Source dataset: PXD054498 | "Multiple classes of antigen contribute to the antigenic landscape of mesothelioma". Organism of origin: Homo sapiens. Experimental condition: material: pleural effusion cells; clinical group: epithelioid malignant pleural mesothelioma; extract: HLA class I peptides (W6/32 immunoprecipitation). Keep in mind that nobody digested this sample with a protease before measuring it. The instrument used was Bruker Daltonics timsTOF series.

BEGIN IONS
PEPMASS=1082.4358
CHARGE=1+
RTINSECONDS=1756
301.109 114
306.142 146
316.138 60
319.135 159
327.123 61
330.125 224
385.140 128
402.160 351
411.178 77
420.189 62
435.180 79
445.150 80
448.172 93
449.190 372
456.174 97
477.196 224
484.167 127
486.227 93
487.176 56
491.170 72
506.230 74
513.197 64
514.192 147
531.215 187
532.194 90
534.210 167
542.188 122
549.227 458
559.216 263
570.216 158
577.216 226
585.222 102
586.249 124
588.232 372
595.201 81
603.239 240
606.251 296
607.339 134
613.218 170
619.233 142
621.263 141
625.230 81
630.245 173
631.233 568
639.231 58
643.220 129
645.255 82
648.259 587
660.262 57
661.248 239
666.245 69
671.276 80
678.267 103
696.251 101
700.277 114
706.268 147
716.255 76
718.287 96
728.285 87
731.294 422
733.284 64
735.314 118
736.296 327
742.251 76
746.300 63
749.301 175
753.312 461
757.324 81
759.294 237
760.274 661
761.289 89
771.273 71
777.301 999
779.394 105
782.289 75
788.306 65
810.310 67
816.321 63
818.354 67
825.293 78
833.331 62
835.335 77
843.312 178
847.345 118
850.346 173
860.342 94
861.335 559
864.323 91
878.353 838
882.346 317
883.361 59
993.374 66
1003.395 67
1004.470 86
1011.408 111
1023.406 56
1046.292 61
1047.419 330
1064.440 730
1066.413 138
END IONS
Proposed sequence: AEEFGNETW 99%
Formula: C48H63N11O18; Theoretical neutral mass: 1081.4353 Da; Taxon: Homo sapiens; Residues the ladder does not order: none
Peak annotations: 301.109 is GNE internal, 306.142 is y2, 319.135 is FGN internal, 330.125 is b3, 402.160 is GNET internal, 435.180 is y3, 477.196 is b4, 531.215 is y4-H2O, 532.194 is y4-NH3, 534.210 is b5, 549.227 is y4, 588.232 is y5-H2O, 606.251 is y5, 630.245 is b6-H2O, 631.233 is b6-NH3, 648.259 is b6, 735.314 is y6-H2O, 736.296 is y6-NH3, 749.301 is a7, 753.312 is y6, 759.294 is b7-H2O, 760.274 is b7-NH3, 761.289 is b7-NH3 isotope, 777.301 is b7, 850.346 is a8, 860.342 is b8-H2O, 861.335 is b8-NH3, 864.323 is y7-H2O, 878.353 is b8, 882.346 is y7, 883.361 is y7 isotope, 993.374 is y8-H2O, 1011.408 is y8, 1064.440 is parent-H2O